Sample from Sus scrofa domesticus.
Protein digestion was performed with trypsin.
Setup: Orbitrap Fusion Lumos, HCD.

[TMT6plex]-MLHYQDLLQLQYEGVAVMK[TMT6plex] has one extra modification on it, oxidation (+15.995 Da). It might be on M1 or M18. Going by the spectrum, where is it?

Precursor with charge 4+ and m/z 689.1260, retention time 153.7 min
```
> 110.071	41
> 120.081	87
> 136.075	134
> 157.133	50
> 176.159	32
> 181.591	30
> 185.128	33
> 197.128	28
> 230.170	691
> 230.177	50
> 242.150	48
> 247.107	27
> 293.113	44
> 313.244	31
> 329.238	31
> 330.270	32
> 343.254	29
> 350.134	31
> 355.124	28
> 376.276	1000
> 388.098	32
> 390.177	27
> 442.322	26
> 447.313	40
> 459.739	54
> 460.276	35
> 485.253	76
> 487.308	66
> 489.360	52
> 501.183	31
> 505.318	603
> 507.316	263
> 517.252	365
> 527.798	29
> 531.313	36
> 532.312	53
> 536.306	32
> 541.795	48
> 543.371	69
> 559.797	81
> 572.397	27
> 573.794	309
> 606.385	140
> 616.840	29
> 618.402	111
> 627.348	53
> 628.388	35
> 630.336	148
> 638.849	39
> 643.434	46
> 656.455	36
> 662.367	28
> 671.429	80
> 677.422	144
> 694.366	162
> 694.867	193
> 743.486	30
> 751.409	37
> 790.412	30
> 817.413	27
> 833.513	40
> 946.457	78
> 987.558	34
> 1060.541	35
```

Supporting ion data: y2 at 507.316, b6^2 at 517.252 and b7^2 at 573.794. Fit: M1, not M18. So it is M1: [TMT6plex]-M[Oxidation]LHYQDLLQLQYEGVAVMK[TMT6plex].

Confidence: high, 99%
Fragment matches:
- imm. H, 110.071
- imm. Y, 136.075
- cleaved tag, 230.170
- internal LQ, 242.150
- internal YE, 293.113
- internal YEG, 350.134
- y1, 376.276
- b5^2, 459.739
- y2, 507.316
- b6^2, 517.252
- b7^2, 573.794
- y3, 606.385
- b3, 627.348
- b8^2, 630.336
- y4, 677.422
- b9^2, 694.366
- b9^2 13C, 694.867
- b4, 790.412
- y6, 833.513